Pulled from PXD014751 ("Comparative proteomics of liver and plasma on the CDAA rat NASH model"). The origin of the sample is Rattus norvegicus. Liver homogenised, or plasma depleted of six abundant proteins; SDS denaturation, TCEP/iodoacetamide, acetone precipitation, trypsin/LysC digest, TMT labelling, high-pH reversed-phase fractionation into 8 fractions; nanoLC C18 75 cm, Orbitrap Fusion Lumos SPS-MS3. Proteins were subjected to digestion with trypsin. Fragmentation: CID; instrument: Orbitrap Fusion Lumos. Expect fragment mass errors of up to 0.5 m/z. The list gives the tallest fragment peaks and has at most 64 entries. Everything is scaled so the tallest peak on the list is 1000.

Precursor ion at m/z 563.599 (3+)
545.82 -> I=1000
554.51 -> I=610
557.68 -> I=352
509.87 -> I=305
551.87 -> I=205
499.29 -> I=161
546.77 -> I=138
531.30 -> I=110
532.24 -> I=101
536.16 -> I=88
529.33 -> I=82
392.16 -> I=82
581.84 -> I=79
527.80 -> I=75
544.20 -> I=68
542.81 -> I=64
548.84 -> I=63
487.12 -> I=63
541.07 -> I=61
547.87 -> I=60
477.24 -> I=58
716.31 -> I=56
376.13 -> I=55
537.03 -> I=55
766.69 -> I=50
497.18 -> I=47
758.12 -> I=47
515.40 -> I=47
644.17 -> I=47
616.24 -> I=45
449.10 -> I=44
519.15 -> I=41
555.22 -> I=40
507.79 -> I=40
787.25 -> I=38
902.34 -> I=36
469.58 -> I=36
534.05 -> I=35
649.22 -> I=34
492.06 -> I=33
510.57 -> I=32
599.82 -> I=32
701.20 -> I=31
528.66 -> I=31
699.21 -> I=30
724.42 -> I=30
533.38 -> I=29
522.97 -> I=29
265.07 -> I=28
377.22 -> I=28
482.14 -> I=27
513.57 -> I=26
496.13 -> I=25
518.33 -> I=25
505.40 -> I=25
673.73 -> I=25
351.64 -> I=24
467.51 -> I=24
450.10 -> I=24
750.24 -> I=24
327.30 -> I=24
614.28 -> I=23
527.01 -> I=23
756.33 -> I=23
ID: [+229.1629]-LSQGTAEEDHGC[+57.0215]R (90%)
Modifications: a TMT 6/10/11-plex tag on the N-terminus and carbamidomethylation on C12
Matched intensity: 12%
Source protein: C-type mannose receptor 2 (Mrc2, Q4TU93)
Position in protein: 509-521
Precursor neutral mass: 1687.775 Da
Order not fixed by the main ion series: L1-T5, G11-R13
Fragment matches: prec-H2O+++ (557.68), y4 (529.33), y3 (392.16), b5 (716.31), y5 (644.17), y7 (902.34)